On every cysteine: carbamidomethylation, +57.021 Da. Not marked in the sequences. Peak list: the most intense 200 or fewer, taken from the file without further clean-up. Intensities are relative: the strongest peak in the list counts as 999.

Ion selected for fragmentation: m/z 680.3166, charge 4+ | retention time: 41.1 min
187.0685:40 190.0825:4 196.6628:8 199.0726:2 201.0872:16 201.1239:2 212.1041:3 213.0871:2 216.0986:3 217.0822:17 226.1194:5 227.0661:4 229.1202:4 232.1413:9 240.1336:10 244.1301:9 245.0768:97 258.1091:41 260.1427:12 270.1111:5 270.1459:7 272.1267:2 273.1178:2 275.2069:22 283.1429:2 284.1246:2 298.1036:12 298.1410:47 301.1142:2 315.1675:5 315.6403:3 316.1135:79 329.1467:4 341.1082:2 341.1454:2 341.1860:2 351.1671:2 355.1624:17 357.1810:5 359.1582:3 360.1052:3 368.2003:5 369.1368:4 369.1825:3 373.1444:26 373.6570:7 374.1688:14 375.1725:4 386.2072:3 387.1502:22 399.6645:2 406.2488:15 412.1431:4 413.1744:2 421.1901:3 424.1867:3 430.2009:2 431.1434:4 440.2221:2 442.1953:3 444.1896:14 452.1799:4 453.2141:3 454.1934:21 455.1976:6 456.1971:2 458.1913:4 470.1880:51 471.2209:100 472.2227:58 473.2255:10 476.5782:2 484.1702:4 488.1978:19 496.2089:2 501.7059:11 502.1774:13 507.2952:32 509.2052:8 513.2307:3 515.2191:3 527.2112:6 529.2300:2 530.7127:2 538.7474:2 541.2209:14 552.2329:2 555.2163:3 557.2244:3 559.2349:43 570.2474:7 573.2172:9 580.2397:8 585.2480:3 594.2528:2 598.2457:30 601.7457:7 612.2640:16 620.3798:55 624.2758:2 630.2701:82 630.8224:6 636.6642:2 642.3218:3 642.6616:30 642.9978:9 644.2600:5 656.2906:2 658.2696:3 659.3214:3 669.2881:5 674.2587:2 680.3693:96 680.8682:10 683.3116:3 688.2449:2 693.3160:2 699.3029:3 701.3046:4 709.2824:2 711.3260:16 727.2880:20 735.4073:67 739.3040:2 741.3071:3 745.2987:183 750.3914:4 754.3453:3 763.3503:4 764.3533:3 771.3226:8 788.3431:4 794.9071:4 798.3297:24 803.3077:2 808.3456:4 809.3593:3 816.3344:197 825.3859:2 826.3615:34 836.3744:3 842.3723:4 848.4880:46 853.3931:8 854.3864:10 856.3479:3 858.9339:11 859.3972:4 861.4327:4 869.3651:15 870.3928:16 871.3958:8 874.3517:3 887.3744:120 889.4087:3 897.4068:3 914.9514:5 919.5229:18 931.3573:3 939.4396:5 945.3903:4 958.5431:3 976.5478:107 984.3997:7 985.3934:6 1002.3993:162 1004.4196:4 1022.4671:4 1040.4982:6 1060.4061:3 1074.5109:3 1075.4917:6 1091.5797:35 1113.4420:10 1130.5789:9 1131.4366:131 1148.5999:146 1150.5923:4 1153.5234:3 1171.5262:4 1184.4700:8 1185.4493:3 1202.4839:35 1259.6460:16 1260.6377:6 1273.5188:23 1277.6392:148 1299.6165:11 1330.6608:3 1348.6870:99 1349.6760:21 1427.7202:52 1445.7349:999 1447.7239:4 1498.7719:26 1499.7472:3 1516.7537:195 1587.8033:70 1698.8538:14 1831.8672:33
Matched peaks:
201.0872	int EA
201.1239	int ID-CO
217.0822	int DE-CO
226.1194	b2-H2O
227.0661	int DE-H2O
229.1202	int ID
240.1336	int AAP
244.1301	b2
245.0768	int DE
258.1091	int DAA
260.1427	int MK
275.2069	y2
298.1036	int EDA-H2O
298.1410	int PAE
301.1142	int GDGA
315.6403	b6++
316.1135	int EDA
329.1467	int AADA
355.1624	b3-H2O
360.1052	int DED
387.1502	int EDAA
399.6645	b8-H2O++
406.2488	y3
431.1434	int DEDA
444.1896	b9++
470.1880	b4-H2O
488.1978	b4
501.7059	b10++
507.2952	y4
527.2112	int PAEGDG
541.2209	b5-H2O
557.2244	b11-H2O++
559.2349	b5
601.7457	b12++
612.2640	b6-H2O
620.3798	y5
630.2701	b6
727.2880	b7-H2O
735.4073	y6
745.2987	b7
788.3431	a8
798.3297	b8-H2O
816.3344	b8
848.4880	y7
858.9339	y17++
869.3651	b9-H2O
887.3744	b9
919.5229	y8
958.5431	y9-H2O
976.5478	y9
984.3997	b10-H2O
1002.3993	b10
1091.5797	y10
1113.4420	b11-H2O
1130.5789	y11-H2O
1131.4366	b11
1148.5999	y11
1184.4700	b12-H2O
1185.4493	b12-NH3
1202.4839	b12
1273.5188	b13
1277.6392	y12
1330.6608	y13-H2O
1348.6870	y13
1427.7202	y14-H2O
1445.7349	y14
1498.7719	y15-H2O
1499.7472	y15-NH3
1516.7537	y15
1587.8033	y16
1698.8538	y17-H2O
1831.8672	y18
Peptide: KDEDAADAADEAAPAEGDGAIDLTMKK
Probability: 99%
Other candidates: none close
PTMs: none; Molecular formula: C111H180N30O47S; Share of listed intensity explained: 80%; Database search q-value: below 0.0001; From protein: Translation initiation factor IF2/IF5 domain-containing protein (SMACR_07512, A0A8S8ZUL0); Location: 85-111; Species: Sordaria macrospora; Neutral mass: 2717.237 Da

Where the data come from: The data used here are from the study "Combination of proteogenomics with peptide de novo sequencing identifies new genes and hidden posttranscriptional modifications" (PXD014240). Origin (species): Sordaria macrospora. The sample: strain: R19027 (wild type); genotype: wild type; genome: PRJNA391581; material: mycelium; time: 7 days; medium: BMM liquid medium; method: trypsin digestion, pH 8. Digestion: trypsin.